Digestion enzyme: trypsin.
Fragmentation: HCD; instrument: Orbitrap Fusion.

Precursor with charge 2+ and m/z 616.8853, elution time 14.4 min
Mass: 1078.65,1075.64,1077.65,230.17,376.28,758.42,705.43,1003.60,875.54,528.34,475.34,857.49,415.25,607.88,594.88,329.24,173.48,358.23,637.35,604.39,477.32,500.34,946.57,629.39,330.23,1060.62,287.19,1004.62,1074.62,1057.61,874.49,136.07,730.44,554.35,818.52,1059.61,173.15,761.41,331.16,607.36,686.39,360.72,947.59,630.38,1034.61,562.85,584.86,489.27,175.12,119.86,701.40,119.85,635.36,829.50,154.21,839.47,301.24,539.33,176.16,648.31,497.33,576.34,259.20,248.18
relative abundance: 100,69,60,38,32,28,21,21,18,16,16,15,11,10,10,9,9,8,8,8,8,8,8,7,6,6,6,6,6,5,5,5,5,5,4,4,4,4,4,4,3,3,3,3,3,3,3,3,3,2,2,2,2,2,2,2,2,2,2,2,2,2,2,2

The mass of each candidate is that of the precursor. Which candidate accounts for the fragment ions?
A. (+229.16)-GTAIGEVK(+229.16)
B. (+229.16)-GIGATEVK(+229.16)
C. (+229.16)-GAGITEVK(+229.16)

C; (+229.16)-GAGITEVK(+229.16). Matched b and y ions: 8 for A, 10 for B and 14 for C.

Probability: 99%
Fragment assignments: [(230.17, "cleaved tag"), (259.20, "a1"), (287.19, "b1"), (330.23, "a2"), (358.23, "b2"), (376.28, "y1"), (415.25, "b3"), (475.34, "y2"), (500.34, "a4"), (528.34, "b4"), (604.39, "y3"), (607.88, "parent-H2O^2+"), (629.39, "b5"), (705.43, "y4"), (730.44, "a6"), (758.42, "b6"), (818.52, "y5"), (857.49, "b7"), (875.54, "y6"), (946.57, "y7")]